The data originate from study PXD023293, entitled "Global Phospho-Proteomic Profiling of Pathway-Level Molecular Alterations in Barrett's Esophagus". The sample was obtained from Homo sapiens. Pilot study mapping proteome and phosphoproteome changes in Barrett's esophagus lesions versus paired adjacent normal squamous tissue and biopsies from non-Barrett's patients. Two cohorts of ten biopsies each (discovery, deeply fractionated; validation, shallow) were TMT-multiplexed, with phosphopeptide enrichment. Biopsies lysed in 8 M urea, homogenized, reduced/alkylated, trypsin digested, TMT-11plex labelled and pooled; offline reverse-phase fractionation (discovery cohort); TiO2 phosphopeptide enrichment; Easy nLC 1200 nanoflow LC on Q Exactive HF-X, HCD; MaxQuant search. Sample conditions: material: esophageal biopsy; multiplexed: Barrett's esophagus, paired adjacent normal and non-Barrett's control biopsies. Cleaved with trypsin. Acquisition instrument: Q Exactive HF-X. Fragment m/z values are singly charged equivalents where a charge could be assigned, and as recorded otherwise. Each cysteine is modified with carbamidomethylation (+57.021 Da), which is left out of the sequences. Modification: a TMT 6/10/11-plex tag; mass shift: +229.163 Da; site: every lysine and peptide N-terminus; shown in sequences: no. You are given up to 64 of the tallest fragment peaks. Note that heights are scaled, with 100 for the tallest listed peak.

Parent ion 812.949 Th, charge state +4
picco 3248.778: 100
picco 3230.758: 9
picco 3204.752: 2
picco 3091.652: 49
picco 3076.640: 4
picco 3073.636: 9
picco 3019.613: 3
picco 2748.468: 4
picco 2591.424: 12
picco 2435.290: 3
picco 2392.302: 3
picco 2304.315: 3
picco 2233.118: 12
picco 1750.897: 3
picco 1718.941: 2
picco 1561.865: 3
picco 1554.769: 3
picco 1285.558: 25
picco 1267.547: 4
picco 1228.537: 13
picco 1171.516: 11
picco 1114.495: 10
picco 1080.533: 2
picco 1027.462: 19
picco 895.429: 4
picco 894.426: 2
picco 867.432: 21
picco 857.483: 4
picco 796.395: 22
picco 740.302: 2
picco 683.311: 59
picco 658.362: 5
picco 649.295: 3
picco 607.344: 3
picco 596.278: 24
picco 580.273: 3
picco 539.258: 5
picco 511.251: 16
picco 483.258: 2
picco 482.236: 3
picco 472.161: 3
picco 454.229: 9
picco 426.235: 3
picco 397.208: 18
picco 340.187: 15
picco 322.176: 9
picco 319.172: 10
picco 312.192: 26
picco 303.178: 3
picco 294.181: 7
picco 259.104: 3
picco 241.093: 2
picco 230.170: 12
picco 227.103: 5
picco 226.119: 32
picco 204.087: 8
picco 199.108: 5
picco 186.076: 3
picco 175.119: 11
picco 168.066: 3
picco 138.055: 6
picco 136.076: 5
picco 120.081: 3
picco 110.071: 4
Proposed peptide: LEADGTEKVEGSMTQKLENVLNR (highly likely)
From protein: Exocyst complex component 2 (EXOC2, Q96KP1); Measured neutral mass: 3247.767 Da; Order taken from the database: L1-D4, G5-E7, K8-E10, G11-K16, L17-N19, V20-N22
Annotation:
picco 3248.778: 100 (p)
picco 3230.758: 9 (?)
picco 3204.752: 2 (?)
picco 3091.652: 49 (?)
picco 3076.640: 4 (?)
picco 3073.636: 9 (?)
picco 3019.613: 3 (?)
picco 2748.468: 4 (b19)
picco 2591.424: 12 (y19)
picco 2435.290: 3 (?)
picco 2392.302: 3 (b16)
picco 2304.315: 3 (y16)
picco 2233.118: 12 (?)
picco 1750.897: 3 (?)
picco 1718.941: 2 (y13)
picco 1561.865: 3 (?)
picco 1554.769: 3 (?)
picco 1285.558: 25 (?)
picco 1267.547: 4 (?)
picco 1228.537: 13 (?)
picco 1171.516: 11 (?)
picco 1114.495: 10 (?)
picco 1080.533: 2 (?)
picco 1027.462: 19 (?)
picco 895.429: 4 (?)
picco 894.426: 2 (?)
picco 867.432: 21 (?)
picco 857.483: 4 (y7)
picco 796.395: 22 (?)
picco 740.302: 2 (?)
picco 683.311: 59 (?)
picco 658.362: 5 (b4)
picco 649.295: 3 (?)
picco 607.344: 3 (?)
picco 596.278: 24 (?)
picco 580.273: 3 (?)
picco 539.258: 5 (?)
picco 511.251: 16 (?)
picco 483.258: 2 (?)
picco 482.236: 3 (?)
picco 472.161: 3 (?)
picco 454.229: 9 (?)
picco 426.235: 3 (?)
picco 397.208: 18 (?)
picco 340.187: 15 (?)
picco 322.176: 9 (?)
picco 319.172: 10 (?)
picco 312.192: 26 (?)
picco 303.178: 3 (?)
picco 294.181: 7 (?)
picco 259.104: 3 (?)
picco 241.093: 2 (?)
picco 230.170: 12 (cleaved tag)
picco 227.103: 5 (?)
picco 226.119: 32 (?)
picco 204.087: 8 (?)
picco 199.108: 5 (?)
picco 186.076: 3 (?)
picco 175.119: 11 (y1)
picco 168.066: 3 (?)
picco 138.055: 6 (?)
picco 136.076: 5 (?)
picco 120.081: 3 (?)
picco 110.071: 4 (?)